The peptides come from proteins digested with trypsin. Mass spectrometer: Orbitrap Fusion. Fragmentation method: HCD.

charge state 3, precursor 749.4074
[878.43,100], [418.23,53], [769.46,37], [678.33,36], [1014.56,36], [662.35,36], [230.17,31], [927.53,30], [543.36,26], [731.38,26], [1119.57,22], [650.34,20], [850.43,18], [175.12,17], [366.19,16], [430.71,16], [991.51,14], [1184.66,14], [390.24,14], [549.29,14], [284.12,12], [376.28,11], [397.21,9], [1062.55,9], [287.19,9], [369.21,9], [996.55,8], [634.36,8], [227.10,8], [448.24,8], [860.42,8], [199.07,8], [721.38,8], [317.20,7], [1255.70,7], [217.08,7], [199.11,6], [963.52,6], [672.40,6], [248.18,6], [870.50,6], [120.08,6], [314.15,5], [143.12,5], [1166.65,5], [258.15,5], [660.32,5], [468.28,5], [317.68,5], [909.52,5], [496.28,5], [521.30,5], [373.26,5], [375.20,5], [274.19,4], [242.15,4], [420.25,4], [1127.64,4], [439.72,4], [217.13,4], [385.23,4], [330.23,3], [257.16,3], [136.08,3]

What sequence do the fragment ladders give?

The neutral mass is 2245.200 Da for the 3+ precursor at m/z 749.4074.

y fragments, read from the C-terminus, starting with one water and one proton (19.018):
y1 175.12: +156.10 = R
y2 274.19: +99.07 = V
y3 373.26: +99.07 = V
y5 543.36: +170.10 = a gap that could be A + V, or G + L/I
y6 672.40: +129.04 = E
y7 769.46: +97.06 = P
y8 870.50: +101.04 = T
y9 927.53: +57.03 = G
y10 1014.56: +87.03 = S
y11 1127.64: +113.08 = L/I
y12 1184.66: +57.02 = G
y13 1255.70: +71.04 = A
Difference between MH+ and the last y ion: 990.51 = an unread stretch

b series (read from the N-terminus; start 1.007, a proton):
b1 287.19: +286.18 = G with the terminal +229.16
b2 418.23: +131.04 = M
b4 662.35: +244.12 = a gap that could be F + P, or L/I + M
b6 878.43: +216.08 = a gap that could be D + T, or E + S
b7 991.51: +113.08 = L/I
b8 1062.55: +71.04 = A
b9 1119.57: +57.02 = G

Together the steps give (+229.16)-GM[244.12 Da][216.08 Da]LAGLSGTPE[170.10 Da]VVR, with each open stretch written as its mass. Each L may be isoleucine.

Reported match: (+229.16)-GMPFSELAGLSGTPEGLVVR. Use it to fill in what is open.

244.12: PF, 244.121 by calculation
216.08: SE, 216.075 by calculation
170.10: GL, 170.106 by calculation
Its calculated mass is 2245.198 Da, and the precursor gives 2245.200.

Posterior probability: 0.99
Peak labels: 175.12 [y1], 274.19 [y2], 373.26 [y3], 543.36 [y5], 672.40 [y6], 769.46 [y7], 385.23 [y7^2], 870.50 [y8], 927.53 [y9], 1014.56 [y10], 1127.64 [y11], 1184.66 [y12], 1255.70 [y13], 287.19 [b1], 418.23 [b2], 662.35 [b4], 878.43 [b6], 991.51 [b7], 1062.55 [b8], 1119.57 [b9], 257.16 [y2-NH3], 909.52 [y9-H2O], 996.55 [y10-H2O], 1166.65 [y12-H2O], 731.38 [b5-H2O], 860.42 [b6-H2O], 390.24 [a2], 634.36 [a4], 850.43 [a6], 963.52 [a7], 199.07 [int(SE-H2O)], 199.11 [int(TP)], 217.08 [int(SE)], 227.10 [int(PE)], 242.15 [int(LAG)], 258.15 [int(GLS)], 284.12 [int(PEG)], 397.21 [int(PEGL)], 496.28 [int(PEGLV)], 120.08 [Imm-F], 230.17 [tag ion]